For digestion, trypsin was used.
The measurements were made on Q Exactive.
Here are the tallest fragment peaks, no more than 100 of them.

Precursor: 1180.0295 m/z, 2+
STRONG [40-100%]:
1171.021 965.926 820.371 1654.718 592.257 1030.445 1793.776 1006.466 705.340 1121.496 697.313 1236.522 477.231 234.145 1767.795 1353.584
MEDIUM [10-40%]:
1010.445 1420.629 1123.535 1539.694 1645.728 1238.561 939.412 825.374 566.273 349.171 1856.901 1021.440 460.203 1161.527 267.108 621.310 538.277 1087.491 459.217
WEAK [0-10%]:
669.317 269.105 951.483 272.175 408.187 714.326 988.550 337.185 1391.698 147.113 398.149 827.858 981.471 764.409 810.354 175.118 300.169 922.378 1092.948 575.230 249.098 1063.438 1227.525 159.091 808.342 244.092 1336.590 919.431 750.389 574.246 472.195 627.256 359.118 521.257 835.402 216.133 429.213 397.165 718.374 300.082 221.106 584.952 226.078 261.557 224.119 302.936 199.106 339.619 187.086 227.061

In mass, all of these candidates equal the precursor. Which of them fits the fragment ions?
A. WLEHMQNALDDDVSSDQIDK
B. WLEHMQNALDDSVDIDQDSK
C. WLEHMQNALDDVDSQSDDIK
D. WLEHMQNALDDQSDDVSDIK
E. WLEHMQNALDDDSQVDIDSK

B = WLEHMQNALDDSVDIDQDSK. Matches (b and y ions) = 21 for A, 28 for B, 21 for C, 18 for D and 20 for E.

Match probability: 99%
Annotation: 147.113 [y1] | 159.091 [Imm-W] | 216.133 [y2-18] | 234.145 [y2] | 244.092 [int(DQ)] | 249.098 [int(EH-18)] | 267.108 [int(EH)] | 269.105 [int(HM)] | 272.175 [a2] | 300.169 [b2] | 349.171 [y3] | 359.118 [int(DQD)] | 397.165 [int(HMQ)] | 398.149 [int(EHM)] | 429.213 [b3] | 459.217 [y4-18] | 460.203 [y4-17] | 477.231 [y4] | 538.277 [a4] | 566.273 [b4] | 574.246 [y5-18] | 575.230 [y5-17] | 592.257 [y5] | 669.317 [a5] | 697.313 [b5] | 705.340 [y6] | 808.342 [b6-17] | 820.371 [y7] | 825.374 [b6] | 827.858 [b14^2] | 919.431 [y8] | 922.378 [b7-17] | 939.412 [b7] | 965.926 [y17^2] | 1006.466 [y9] | 1010.445 [b8] | 1021.440 [y18-18^2] | 1030.445 [y18^2] | 1121.496 [y10] | 1123.535 [b9] | 1171.021 [precursor-18^2] | 1236.522 [y11] | 1238.561 [b10] | 1353.584 [b11] | 1539.694 [b13] | 1645.728 [y15-17] | 1654.718 [b14] | 1767.795 [b15] | 1793.776 [y16]